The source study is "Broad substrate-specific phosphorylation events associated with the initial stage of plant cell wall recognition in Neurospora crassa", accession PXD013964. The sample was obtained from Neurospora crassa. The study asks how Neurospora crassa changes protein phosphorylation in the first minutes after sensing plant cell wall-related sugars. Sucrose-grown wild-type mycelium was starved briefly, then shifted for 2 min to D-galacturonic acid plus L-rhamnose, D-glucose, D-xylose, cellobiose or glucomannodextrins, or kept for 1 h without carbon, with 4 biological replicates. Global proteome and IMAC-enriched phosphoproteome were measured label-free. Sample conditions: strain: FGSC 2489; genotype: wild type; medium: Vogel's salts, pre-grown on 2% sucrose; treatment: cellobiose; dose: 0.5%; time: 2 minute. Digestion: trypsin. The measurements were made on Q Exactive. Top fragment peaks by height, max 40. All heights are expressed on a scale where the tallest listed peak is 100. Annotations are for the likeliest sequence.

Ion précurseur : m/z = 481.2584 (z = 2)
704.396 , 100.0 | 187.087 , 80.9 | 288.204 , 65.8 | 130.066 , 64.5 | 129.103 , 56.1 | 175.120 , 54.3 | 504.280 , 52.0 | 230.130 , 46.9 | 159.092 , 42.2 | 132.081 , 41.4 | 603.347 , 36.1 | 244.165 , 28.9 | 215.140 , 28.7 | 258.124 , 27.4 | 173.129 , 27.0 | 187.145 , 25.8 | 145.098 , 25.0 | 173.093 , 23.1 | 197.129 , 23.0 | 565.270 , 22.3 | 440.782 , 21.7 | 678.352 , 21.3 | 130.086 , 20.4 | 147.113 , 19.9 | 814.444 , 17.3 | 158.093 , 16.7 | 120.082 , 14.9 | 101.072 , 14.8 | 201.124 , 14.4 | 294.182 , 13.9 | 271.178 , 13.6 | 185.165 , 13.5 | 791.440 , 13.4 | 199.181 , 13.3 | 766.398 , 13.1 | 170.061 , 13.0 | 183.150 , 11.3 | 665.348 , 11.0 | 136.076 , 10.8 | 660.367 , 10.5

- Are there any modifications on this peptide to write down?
  No modification to report.

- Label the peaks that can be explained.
  y1-17 158.093, W immonium 159.092, y1 175.120, a2 230.130, b2 258.124, y2-17 271.178, y2 288.204, y4 504.280, y5 603.347, y6 704.396

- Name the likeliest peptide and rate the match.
  AWTVSELR
Posterior probability: 0.98
Runners-up: n/a